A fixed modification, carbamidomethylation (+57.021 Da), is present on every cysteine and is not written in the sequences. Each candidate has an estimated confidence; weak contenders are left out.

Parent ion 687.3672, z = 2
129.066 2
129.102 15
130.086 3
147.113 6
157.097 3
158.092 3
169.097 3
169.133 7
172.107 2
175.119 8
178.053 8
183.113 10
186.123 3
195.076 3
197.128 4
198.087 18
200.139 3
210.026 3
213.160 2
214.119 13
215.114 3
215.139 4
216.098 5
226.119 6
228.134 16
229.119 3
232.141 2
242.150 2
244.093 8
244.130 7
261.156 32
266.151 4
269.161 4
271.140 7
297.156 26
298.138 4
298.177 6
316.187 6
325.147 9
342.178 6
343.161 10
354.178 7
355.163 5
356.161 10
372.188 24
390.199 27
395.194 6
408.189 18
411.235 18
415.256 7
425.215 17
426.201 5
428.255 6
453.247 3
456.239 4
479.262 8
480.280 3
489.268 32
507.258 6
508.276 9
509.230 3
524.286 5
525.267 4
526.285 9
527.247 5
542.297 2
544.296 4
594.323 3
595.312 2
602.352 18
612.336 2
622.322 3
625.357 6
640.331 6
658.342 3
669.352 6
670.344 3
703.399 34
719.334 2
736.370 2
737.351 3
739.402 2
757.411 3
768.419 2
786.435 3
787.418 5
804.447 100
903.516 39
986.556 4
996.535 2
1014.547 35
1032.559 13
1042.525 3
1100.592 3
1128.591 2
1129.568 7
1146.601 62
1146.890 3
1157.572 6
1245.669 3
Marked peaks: y1 +K = 147.11, y2 +N = 261.16, y3 +E = 390.20, y4 +V = 489.27, y5 +L = 602.35, y6 +T = 703.40, y7 +T = 804.45, y8 +V = 903.52, y9 +T(fo) = 1032.56, y10 +N = 1146.60, y11 +V = 1245.67, b2 +AG = 129.07, b3 +V = 228.13, b4 +N = 342.18, y1-H2O = 129.10, y1-NH3 = 130.09, y2-NH3 = 244.13, y3-H2O = 372.19, y7-H2O = 786.44, y7-NH3 = 787.42, y9-H2O = 1014.55, y10-H2O = 1128.59, y10-NH3 = 1129.57, b4-NH3 = 325.15, a3 = 200.14, int(GV) = 157.10, int(VN-CO) = 186.12, int(TL-H2O) = 197.13, int(LV) = 213.16, int(VN) = 214.12, int(TL) = 215.14, int(NT(fo)-CO) = 216.10, int(T(fo)V) = 229.12, int(NT(fo)) = 244.09, int(GVN) = 271.14, int(TTL-H2O) = 298.18, int(TTL) = 316.19, int(VNT(fo)) = 343.16, int(VTTL) = 415.26
Best hit: AGVNT(fo)VTTLVENK (very likely, 85%)
Molecular formula: C58H100N16O22
Error: +0.0 ppm
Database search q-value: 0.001
Neutral mass: 1372.720 Da
Order taken from the database: A1-G2

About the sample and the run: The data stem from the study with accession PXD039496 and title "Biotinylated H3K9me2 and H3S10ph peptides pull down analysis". Sample source (organism): Mus musculus. Conditions of this sample: strain: EGFP-SSC cell line; material: spermatogonial stem cell lysate; treatment: H3K9me2 peptide bait; time: 48 h differentiation co-culture; extract: biotin-streptavidin peptide pull-down, on-bead digest. Proteins were proteolysed with trypsin. Instrument used: Orbitrap Fusion Lumos. Charge deconvolution was applied to those fragments whose charge was readable.